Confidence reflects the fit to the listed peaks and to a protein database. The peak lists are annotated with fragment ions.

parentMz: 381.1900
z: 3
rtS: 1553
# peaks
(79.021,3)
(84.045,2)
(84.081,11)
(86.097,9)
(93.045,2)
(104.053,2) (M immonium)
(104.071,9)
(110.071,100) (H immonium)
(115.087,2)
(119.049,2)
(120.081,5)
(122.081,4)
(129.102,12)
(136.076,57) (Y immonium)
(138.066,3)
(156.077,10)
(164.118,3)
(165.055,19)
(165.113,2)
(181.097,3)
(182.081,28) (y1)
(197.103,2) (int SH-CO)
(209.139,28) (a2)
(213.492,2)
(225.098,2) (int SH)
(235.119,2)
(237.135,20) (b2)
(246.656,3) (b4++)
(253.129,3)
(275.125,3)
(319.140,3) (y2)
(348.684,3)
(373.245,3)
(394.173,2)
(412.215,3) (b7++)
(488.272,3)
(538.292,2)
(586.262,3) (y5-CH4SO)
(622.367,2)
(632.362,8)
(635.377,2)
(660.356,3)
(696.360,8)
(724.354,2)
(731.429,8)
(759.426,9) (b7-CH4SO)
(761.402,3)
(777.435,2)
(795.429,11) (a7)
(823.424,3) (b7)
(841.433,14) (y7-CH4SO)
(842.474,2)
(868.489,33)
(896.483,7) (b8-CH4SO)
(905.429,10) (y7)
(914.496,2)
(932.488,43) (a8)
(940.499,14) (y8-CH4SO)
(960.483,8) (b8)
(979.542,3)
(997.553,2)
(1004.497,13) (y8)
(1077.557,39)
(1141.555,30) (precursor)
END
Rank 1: HVVRPM(+15.99)SHY (0.99)
Chemical formula: C50H76N16O13S; Theoretical neutral mass: 1140.5498 Da; Error: -1.5 ppm; Matched intensity: 63%; Cleavages seen: 5 of 8; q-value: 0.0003; Precursor neutral mass: 1140.548 Da; Residues whose order the peaks leave open: V3-R4, P5-S7

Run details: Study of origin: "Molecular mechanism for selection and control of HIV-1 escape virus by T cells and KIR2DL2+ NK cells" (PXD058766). The study's record names Homo sapiens and Human immunodeficiency virus 1. Sample details: strain: CD4.221-C*12:02; material: B lymphoblastoid cells; treatment: HIV-1 NL4-3 PolV472A infection; genotype: virus Pol V472A mutant; time: 3 days post infection; extract: HLA class I peptides (W6/32 immunoprecipitation); fraction: even fraction pool. The spectra come from peptides that were not subjected to protease digestion. Instrument used: Q Exactive HF.